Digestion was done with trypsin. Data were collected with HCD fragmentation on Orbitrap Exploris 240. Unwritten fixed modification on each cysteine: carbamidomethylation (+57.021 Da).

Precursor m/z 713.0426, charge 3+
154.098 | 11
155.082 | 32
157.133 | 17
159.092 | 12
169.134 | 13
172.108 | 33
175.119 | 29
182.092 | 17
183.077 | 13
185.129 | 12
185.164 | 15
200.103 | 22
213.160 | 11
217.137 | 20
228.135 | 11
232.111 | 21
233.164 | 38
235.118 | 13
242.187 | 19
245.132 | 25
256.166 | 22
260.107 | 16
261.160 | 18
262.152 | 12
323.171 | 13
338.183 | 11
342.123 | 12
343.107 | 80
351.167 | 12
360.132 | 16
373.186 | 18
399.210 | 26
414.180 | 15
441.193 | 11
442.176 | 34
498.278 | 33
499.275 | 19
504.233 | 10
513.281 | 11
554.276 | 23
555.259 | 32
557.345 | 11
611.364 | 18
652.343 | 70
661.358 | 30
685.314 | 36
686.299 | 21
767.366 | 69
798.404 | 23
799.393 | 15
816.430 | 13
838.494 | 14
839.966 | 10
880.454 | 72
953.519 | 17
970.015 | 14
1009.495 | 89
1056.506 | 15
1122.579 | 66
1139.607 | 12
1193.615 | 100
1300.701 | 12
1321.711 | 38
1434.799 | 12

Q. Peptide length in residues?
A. 18 residues long.

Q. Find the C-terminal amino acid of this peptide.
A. Arginine [R].

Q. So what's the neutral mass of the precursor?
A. 2136.106 Da, where the mass equals 3 times (m/z − 1.00728).

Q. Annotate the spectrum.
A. 157.13 [internal AL-CO]; 172.11 [a2]; 175.12 [y1]; 182.09 [b2-H2O]; 183.08 [b2-NH3]; 185.13 [internal AL]; 185.16 [internal VL-CO]; 200.10 [b2]; 213.16 [internal VL]; 217.14 [internal LM-CO]; 228.14 [internal NL]; 232.11 [internal CV-CO]; 242.19 [internal IK]; 245.13 [internal LM]; 260.11 [internal CV]; 338.18 [y2]; 342.12 [b3-H2O]; 343.11 [b3-NH3]; 360.13 [b3]; 441.19 [b4-H2O]; 442.18 [b4-NH3]; 499.28 [b9-H2O^2]; 504.23 [internal CVLM]; 554.28 [b5-H2O]; 555.26 [b5-NH3]; 652.34 [y5]; 661.36 [y11^2]; 685.31 [b6-H2O]; 686.30 [b6-NH3]; 767.37 [y6]; 798.40 [b7-H2O]; 799.39 [b7-NH3]; 839.97 [y14^2]; 880.45 [y7]; 1009.50 [y8]; 1122.58 [y9]; 1193.62 [y10]; 1321.71 [y11]; 1434.80 [y12]

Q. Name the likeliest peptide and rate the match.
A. QACVLMIKALELDSNLYR
Certainty: 0.99

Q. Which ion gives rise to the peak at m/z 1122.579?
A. m/z 1122.579 is labelled y9, which refers to the last 9 residues (LELDSNLYR), charge 1+.

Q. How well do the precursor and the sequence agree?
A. -0.5 ppm, based on a calculated m/z of 713.0430.